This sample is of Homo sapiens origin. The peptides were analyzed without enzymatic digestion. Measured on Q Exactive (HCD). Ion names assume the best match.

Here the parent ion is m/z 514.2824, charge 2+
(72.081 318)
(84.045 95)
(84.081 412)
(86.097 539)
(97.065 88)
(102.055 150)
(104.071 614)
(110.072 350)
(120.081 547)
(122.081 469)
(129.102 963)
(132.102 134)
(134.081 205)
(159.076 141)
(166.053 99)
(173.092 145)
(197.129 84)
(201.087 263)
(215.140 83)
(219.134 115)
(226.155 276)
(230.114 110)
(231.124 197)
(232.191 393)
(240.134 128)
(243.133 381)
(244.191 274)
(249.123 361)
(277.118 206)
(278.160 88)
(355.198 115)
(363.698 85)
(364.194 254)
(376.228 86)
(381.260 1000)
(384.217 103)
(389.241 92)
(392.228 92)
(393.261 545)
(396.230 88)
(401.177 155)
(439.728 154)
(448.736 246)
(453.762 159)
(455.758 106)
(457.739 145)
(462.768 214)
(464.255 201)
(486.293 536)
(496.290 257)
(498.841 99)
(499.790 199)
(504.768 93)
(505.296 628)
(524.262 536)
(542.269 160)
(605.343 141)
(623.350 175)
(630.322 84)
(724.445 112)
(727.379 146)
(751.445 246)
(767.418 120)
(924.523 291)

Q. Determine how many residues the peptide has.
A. Peptide length = 8 residues.

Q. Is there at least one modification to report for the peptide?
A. Nope.

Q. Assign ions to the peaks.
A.
| m/z | ion |
|---|---|
| 132.102 | y1 +L |
| 389.241 | y3 +KE |
| 486.293 | y4 +P |
| 623.350 | y5 +H |
| 751.445 | y6 +K |
| 376.228 | y6^2+ |
| 277.118 | b2 +FE |
| 542.269 | b4 +KH |
| 767.418 | b6 +PK |
| 384.217 | b6^2+ |
| 448.736 | b7^2+ +E |
| 243.133 | y2-H2O |
| 605.343 | y5-H2O |
| 524.262 | b4-H2O |
| 439.728 | b7-H2O^2+ |
| 249.123 | a2 |
| 355.198 | internal PKE |
| 84.045 | imm. E-H2O |
| 84.081 | imm. K-NH3 |
| 86.097 | imm. L/I |
| 102.055 | imm. E |
| 110.072 | imm. H |
| 120.081 | imm. F |

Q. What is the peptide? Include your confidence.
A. FEKHPKEL, very high

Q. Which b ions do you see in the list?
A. b2, b4, b6 and b7.

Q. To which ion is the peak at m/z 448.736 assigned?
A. m/z 448.736 represents b7^2+, namely the first 7 residues (FEKHPKE), charge 2+.

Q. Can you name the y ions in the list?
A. y1, y3, y4, y5 and y6.